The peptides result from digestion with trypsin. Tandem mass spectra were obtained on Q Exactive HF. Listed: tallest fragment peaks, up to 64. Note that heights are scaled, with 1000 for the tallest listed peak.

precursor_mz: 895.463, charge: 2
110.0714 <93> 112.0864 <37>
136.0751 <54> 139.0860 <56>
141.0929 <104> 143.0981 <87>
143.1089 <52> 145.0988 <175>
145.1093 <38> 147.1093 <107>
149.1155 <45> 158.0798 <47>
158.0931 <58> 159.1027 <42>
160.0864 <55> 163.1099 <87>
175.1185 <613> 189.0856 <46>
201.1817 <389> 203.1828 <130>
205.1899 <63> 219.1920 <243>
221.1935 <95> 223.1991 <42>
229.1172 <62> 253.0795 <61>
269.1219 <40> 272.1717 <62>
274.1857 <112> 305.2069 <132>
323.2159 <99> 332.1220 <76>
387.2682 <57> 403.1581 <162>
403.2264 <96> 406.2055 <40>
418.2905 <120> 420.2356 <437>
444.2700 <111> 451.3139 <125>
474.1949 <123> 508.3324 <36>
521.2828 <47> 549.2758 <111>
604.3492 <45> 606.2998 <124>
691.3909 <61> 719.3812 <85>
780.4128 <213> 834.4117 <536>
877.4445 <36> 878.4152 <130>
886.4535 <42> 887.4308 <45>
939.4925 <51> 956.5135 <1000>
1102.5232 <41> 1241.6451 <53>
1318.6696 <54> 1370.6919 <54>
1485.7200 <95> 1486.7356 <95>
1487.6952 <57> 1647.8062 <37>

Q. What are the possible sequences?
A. [iTRAQ8plex]-DEGIDPGNLATLDR
Confidence in the match: 0.99

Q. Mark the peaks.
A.
- R-17 immonium, 112.09
- y1-17, 158.09
- y1, 175.12
- internal-ID, 229.12
- internal-PGN, 269.12
- y3, 403.23
- b1, 420.24
- a2, 521.28
- b2, 549.28
- b3, 606.30
- a4, 691.39
- b4, 719.38
- b5, 834.41
- prec-18^2, 886.45
- y9-17, 939.49
- y9, 956.51
- b8, 1102.52
- y12, 1241.65
- y13, 1370.69

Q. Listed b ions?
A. b1, b2, b3, b4, b5 and b8.